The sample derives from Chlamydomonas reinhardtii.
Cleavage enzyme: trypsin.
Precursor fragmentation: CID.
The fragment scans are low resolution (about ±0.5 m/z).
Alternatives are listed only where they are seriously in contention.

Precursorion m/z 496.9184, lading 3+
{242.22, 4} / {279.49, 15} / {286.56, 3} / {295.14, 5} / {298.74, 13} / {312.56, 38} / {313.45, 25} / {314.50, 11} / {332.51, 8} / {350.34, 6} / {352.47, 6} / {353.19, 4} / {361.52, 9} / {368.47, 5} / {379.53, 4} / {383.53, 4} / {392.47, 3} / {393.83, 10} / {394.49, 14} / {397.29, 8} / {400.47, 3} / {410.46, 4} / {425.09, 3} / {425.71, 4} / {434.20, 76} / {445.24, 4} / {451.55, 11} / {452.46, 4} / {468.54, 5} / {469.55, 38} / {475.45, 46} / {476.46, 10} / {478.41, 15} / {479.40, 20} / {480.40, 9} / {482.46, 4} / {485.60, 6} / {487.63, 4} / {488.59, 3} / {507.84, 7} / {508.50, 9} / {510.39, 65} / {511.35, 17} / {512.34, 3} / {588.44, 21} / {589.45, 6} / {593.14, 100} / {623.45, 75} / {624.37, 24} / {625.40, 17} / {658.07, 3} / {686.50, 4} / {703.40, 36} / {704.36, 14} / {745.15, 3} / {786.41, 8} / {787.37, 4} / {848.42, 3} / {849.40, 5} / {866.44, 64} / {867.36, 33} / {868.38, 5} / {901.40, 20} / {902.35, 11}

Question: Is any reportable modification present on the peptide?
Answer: No, none to report.

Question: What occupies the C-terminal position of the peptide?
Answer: Arginine, i.e. R.

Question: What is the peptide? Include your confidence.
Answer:
* HMQIIYDINWR	near certain

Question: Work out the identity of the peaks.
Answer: 434.20 -> y6++ | 623.45 -> b5 | 510.39 -> b4 | 866.44 -> y6 | 475.45 -> y3 | 312.56 -> b5++ | 703.40 -> y5 | 867.36 -> y6 13C | 624.37 -> b5 13C | 588.44 -> y4 | 901.40 -> b7 | 511.35 -> b4 13C | 704.36 -> y5 13C | 451.55 -> b7++ | 902.35 -> b7 13C | 393.83 -> b6++ | 476.46 -> y3 13C | 361.52 -> y2 | 786.41 -> b6 | 397.29 -> b3 | 507.84 -> b8++ | 589.45 -> y4 13C | 352.47 -> y5++ | 787.37 -> b6 13C | 658.07 -> b10++

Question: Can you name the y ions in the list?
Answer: y2, y3, y4, y5 and y6.

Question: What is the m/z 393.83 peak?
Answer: The peak at m/z 393.83 comes from b6++, that is, the first 6 residues (HMQIIY), charge 2+.

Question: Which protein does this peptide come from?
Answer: Alpha-1,4 glucan phosphorylase (CHLRE_12g552200v5, A8IYK1), residues 562 to 572; the same sequence is also encoded elsewhere (other genes: 1).

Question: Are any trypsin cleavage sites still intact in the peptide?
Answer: No site was missed.